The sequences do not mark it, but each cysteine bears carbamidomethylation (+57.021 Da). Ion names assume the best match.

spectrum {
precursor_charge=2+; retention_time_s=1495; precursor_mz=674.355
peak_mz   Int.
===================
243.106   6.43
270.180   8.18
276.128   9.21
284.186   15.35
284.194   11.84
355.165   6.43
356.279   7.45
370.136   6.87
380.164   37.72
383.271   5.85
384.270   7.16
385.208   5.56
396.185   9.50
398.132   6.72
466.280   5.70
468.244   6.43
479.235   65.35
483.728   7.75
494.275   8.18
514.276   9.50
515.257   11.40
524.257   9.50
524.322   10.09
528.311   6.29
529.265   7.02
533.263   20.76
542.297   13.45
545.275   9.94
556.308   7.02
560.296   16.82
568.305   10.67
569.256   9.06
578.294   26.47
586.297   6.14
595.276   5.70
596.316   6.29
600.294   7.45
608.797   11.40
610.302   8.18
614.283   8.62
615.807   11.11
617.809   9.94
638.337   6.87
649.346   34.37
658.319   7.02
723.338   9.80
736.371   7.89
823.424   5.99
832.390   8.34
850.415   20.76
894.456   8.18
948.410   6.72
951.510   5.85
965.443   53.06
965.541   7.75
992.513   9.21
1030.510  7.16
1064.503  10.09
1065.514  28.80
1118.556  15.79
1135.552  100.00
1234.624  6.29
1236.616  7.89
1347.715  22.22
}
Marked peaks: y2 243.11, y3 380.16, y4 479.24, y5 578.29, y6 649.35, y7 736.37, y8 850.42, y9 965.44, y10 1064.50, y11 1135.55, y12 1234.62, y12++ 617.81, b3 284.19, b4 383.27, y5-H2O 560.30, y8-H2O 832.39, y9-NH3 948.41, y10-NH3++ 524.26, y12-H2O++ 608.80, b10-NH3 951.51, internal VAV 270.18, internal VAVD 385.21
Interpretation: IVAVDNSAVVHHS
Match probability: 0.99
Alternative assignments: nothing close
Modifications: none | Elemental formula: C58H94N18O19 | Share of listed intensity explained: 54% | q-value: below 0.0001 | Residues whose order the peaks leave open: H12-S13

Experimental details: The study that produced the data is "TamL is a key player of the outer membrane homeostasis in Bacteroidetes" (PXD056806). Source organism: Flavobacterium johnsoniae. Conditions of this sample: medium: CYE medium. Peptides were generated by digestion with trypsin. Acquired on timsTOF Pro.